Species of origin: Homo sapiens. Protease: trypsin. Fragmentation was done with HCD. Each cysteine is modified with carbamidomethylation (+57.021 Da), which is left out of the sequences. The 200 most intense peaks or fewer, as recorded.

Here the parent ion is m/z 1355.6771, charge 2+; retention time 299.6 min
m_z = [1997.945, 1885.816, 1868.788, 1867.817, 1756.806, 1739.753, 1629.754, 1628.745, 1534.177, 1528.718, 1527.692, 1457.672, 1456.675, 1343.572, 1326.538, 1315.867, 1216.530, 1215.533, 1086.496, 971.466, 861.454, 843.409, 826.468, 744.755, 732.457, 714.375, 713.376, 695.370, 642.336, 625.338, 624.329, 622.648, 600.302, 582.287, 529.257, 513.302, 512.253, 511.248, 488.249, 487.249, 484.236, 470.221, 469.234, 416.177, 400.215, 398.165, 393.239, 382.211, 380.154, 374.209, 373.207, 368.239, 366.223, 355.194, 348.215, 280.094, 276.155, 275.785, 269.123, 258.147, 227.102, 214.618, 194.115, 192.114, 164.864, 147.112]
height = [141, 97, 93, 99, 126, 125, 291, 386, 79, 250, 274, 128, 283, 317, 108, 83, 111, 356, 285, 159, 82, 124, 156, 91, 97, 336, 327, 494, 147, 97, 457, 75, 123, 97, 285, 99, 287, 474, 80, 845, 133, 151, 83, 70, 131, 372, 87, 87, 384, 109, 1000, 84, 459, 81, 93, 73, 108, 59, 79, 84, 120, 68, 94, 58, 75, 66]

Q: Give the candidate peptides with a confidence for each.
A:
* EAGSALLALQQTALQEDQENINPEK (confident, 99%)

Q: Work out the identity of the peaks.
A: y3 at 373.21; y4 at 487.25; b8-H2O at 695.37; b6-H2O at 511.25; b7-H2O at 624.33; y14 at 1628.75; b5-H2O at 398.17; y10 at 1215.53; y6 at 714.38; b8 at 713.38; y11 at 1343.57; y14 M+1 at 1629.75; b6-H2O M+1 at 512.25; y9 at 1086.50; b6 at 529.26; y12 at 1456.68; y13 at 1527.69; y8 at 971.47; b9 at 826.47; y4-NH3 at 470.22; b7 at 642.34; y17 at 1997.95; y12 M+1 at 1457.67; y15 at 1756.81; y7 at 843.41; internal PE at 227.10; y10 M+1 at 1216.53; y3 M+1 at 374.21; y2 at 276.16; y16-NH3 at 1867.82; b7-H2O M+1 at 625.34; y2-H2O at 258.15; y4-H2O at 469.23; y3-H2O at 355.19; y4 M+1 at 488.25; b5 at 416.18; y1 at 147.11

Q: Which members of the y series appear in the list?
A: y1, y2, y3, y4, y6, y7, y8, y9, y10, y11, y12, y13, y14, y15 and y17.

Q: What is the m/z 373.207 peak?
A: The m/z 373.207 peak is y3, meaning the last 3 residues (PEK), charge 1+.

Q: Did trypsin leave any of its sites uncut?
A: None present.

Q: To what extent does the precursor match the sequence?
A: The error is -2.2 ppm relative to the theoretical m/z of 1355.6801.